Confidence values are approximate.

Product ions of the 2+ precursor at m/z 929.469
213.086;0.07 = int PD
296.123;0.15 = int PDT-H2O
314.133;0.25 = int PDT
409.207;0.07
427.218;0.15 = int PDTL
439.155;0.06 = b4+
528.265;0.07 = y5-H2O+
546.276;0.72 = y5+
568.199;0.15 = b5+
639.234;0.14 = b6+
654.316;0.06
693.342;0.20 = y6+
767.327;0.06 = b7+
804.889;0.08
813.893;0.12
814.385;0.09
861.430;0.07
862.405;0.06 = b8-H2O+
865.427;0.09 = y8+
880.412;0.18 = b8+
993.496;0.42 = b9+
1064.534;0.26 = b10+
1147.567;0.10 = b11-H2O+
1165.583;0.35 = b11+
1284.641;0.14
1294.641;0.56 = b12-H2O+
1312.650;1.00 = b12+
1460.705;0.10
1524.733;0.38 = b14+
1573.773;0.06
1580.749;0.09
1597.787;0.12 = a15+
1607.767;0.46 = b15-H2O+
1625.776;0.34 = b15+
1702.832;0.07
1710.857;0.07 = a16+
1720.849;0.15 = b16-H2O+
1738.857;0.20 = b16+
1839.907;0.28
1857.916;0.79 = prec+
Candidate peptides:
  DDAHEAKLIATFPDTLT 99%
Modifications: none; Calculated mass: 1856.9156 Da; Matched intensity: 86%; Backbone bonds with an ion: 12 of 16; Taxon: Bos taurus

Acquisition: The sample was sourced from Bos taurus. Undigested sample; no protease applied.